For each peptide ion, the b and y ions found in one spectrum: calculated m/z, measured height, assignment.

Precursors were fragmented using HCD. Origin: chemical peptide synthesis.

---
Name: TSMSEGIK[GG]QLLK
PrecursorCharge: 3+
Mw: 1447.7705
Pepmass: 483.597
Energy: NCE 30
mz: [147.113, 187.144, 189.087, 260.197, 372.242, 373.281, 407.159, 428.784, 457.295, 501.340, 521.816, 565.332, 593.224, 630.853, 674.369, 743.477, 856.561, 913.583, 1042.625, 1076.504, 1129.658]
y: [67, 5, 72, 43, 13, 23, 5, 9, 23, 35, 12, 54, 9, 44, 24, 100, 19, 72, 19, 5, 34]
ann: ["y1+", "y3++", "b2+", "y2+", "y5++", "y3+", "b4+", "y6++", "y7++", "y4+", "y8++", "y9++", "b6+", "y10++", "y11++", "y5+", "y6+", "y7+", "y8+", "b9+", "y9+"]

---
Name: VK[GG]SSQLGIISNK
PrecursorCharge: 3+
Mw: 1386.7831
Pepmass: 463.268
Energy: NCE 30
mz: [147.113, 231.140, 261.156, 287.682, 322.672, 342.214, 348.188, 429.246, 461.272, 516.278, 574.356, 631.377, 644.336, 744.461, 757.420, 814.442]
y: [15, 7, 26, 4, 8, 16, 74, 9, 98, 10, 23, 100, 75, 17, 4, 27]
ann: ["y1+", "y4++", "y2+", "y5++", "b5++", "b2+", "y3+", "b3+", "y4+", "b4+", "y5+", "y6+", "b5+", "y7+", "b6+", "b7+"]

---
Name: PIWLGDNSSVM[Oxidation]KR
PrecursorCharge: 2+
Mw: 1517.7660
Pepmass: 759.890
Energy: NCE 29
mz: [175.119, 211.144, 303.214, 397.223, 450.249, 505.240, 510.307, 561.782, 636.350, 654.822, 682.356, 711.364, 723.382, 837.425, 952.452, 1009.473, 1122.557, 1308.636, 1421.721]
y: [16, 56, 4, 78, 6, 10, 26, 10, 6, 92, 8, 16, 8, 22, 12, 100, 46, 36, 4]
ann: ["y1+", "b2+", "y2+", "b3+", "y3+", "y9++", "b4+", "y10++", "y5+", "y11++", "b6+", "y12++", "y6+", "y7+", "y8+", "y9+", "y10+", "y11+", "y12+"]

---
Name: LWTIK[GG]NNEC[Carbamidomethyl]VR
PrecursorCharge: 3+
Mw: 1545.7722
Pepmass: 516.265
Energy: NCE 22
mz: [175.119, 274.187, 300.171, 396.177, 401.218, 434.218, 492.767, 557.288, 563.261, 573.788, 624.312, 677.304, 717.351, 756.440, 791.346, 1033.484]
y: [6, 2, 27, 1, 4, 12, 1, 2, 6, 12, 100, 5, 21, 1, 9, 5]
ann: ["y1+", "y2+", "b2+", "y6++", "b3+", "y3+", "b7++", "b8++", "y4+", "y8++", "y9++", "y5+", "y10++", "b5+", "y6+", "y7+"]

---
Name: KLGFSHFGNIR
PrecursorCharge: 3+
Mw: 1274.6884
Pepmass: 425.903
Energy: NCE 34
mz: [175.119, 242.186, 288.203, 303.672, 335.687, 372.201, 402.246, 415.717, 446.276, 459.267, 489.251, 494.754, 517.762, 533.308, 574.304, 606.336, 670.367, 743.395, 830.427, 977.495, 1034.517]
y: [32, 4, 7, 2, 5, 65, 8, 44, 1, 93, 13, 1, 57, 5, 34, 100, 5, 21, 18, 2, 3]
ann: ["y1+", "b2+", "y2+", "y5++", "b6++", "y6++", "y3+", "y7++", "b4+", "y4+", "y8++", "b9++", "y9++", "b5+", "y10++", "y5+", "b6+", "y6+", "y7+", "y8+", "y9+"]

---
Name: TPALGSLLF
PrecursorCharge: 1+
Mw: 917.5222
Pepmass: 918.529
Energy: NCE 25
mz: [199.108, 270.145, 279.170, 383.229, 392.254, 440.250, 527.282, 536.308, 640.366, 649.392, 720.429, 753.451, 817.482]
y: [4, 18, 3, 27, 1, 17, 30, 3, 85, 20, 5, 100, 9]
ann: ["b2+", "b3+", "y2+", "b4+", "y3+", "b5+", "b6+", "y5+", "b7+", "y6+", "y7+", "b8+", "y8+"]

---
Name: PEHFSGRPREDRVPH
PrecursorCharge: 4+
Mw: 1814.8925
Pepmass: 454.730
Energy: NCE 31
mz: [156.077, 227.103, 253.130, 312.167, 364.162, 435.897, 436.874, 454.738, 484.920, 488.908, 503.265, 508.299, 521.931, 530.606, 554.282, 573.620, 653.342, 726.876]
y: [7, 10, 5, 4, 1, 3, 2, 100, 33, 3, 3, 3, 4, 77, 1, 64, 3, 5]
ann: ["y1+", "b2+", "y2+", "y5++", "b3+", "y11+++", "b11+++", "y7++", "y12+++", "b12+++", "y8++", "y4+", "b13+++", "y13+++", "b14+++", "y14+++", "y11++", "y12++"]

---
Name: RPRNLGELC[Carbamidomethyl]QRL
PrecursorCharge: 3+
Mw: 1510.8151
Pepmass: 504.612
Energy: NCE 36
mz: [132.102, 205.635, 254.161, 262.656, 288.203, 288.650, 345.192, 347.709, 412.230, 416.262, 468.772, 548.788, 576.292, 612.817, 678.364, 689.376, 818.419, 875.440, 988.524, 1102.567]
y: [17, 24, 9, 21, 8, 7, 4, 9, 62, 16, 29, 40, 100, 34, 92, 61, 20, 45, 15, 12]
ann: ["y1+", "b3++", "b2+", "b4++", "y2+", "y4++", "y5++", "b6++", "b7++", "y3+", "b8++", "b9++", "y4+", "b10++", "y11++", "y5+", "y6+", "y7+", "y8+", "y9+"]

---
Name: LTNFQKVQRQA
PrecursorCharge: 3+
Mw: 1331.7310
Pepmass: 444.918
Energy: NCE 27
mz: [215.139, 218.114, 329.182, 365.222, 374.215, 429.251, 502.273, 502.785, 559.807, 601.342, 729.437, 857.495]
y: [11, 8, 3, 3, 100, 4, 9, 16, 71, 11, 8, 5]
ann: ["b2+", "y2+", "b3+", "y6++", "y3+", "y7++", "y4+", "y8++", "y9++", "y5+", "y6+", "y7+"]

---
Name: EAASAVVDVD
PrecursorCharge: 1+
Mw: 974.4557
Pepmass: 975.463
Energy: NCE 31
mz: [201.087, 233.113, 272.124, 359.156, 430.193, 447.209, 529.262, 546.277, 628.330, 743.357]
y: [17, 10, 32, 26, 97, 6, 100, 6, 18, 28]
ann: ["b2+", "y2+", "b3+", "b4+", "b5+", "y4+", "b6+", "y5+", "b7+", "b8+"]

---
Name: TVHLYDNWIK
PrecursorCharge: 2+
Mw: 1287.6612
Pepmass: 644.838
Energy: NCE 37
mz: [147.113, 201.123, 260.197, 338.182, 446.276, 451.266, 544.780, 560.319, 614.330, 675.346, 729.357, 838.409, 843.400, 951.493, 1029.479, 1088.552]
y: [42, 6, 24, 100, 10, 24, 21, 16, 7, 6, 11, 30, 19, 22, 5, 6]
ann: ["y1+", "b2+", "y2+", "b3+", "y3+", "b4+", "y8++", "y4+", "b5+", "y5+", "b6+", "y6+", "b7+", "y7+", "b8+", "y8+"]

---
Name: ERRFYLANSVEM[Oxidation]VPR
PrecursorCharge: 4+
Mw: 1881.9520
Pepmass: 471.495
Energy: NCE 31
mz: [175.119, 186.124, 272.172, 371.240, 379.865, 433.238, 468.756, 518.276, 525.778, 569.294, 570.287, 618.828, 647.318, 683.349, 756.867]
y: [16, 2, 30, 17, 3, 8, 18, 23, 55, 100, 17, 17, 46, 16, 2]
ann: ["y1+", "y3++", "y2+", "y3+", "b9+++", "b6++", "b7++", "y4+", "b8++", "b9++", "b14+++", "b10++", "y5+", "b11++", "b12++"]